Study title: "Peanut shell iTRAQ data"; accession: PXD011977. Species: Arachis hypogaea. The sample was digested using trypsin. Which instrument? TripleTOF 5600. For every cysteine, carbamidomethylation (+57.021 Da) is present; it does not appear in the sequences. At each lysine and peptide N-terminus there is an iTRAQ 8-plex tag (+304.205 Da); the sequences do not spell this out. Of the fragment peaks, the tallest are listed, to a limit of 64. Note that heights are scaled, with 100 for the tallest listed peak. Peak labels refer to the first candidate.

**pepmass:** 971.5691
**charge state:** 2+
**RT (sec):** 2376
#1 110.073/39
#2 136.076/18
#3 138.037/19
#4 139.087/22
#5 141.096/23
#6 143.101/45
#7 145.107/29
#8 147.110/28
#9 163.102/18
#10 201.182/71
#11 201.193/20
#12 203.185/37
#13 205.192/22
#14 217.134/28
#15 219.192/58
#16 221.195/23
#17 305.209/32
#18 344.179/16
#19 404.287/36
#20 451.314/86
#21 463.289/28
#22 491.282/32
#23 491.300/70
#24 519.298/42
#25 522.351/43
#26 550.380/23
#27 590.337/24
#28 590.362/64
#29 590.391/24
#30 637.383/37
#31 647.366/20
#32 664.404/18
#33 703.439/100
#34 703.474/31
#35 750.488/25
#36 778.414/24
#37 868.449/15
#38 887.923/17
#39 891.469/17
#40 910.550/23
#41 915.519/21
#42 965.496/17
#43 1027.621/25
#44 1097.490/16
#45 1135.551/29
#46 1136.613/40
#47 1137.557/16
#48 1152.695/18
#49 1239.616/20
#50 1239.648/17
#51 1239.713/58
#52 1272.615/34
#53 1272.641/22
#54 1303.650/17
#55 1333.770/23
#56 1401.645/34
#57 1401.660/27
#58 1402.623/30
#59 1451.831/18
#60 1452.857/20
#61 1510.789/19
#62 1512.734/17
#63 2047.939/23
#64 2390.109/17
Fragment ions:
451.31: y1
550.38: y2
1027.62: y6
1239.71: y8
1451.83: y10
491.30: b1
590.36: b2
703.44: b3
915.52: b5
463.29: a1
136.08: Y immonium
305.21: intact tag
Possible peptides:
1. WVLPDSYLNVK (confident)
Modified residues: only the fixed ones; Chemical formula: C78[13C]14H144N20[15N]2O23; Mass error: +2.6 ppm; Explained intensity: 28%; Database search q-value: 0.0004; Observed mass: 1941.124 Da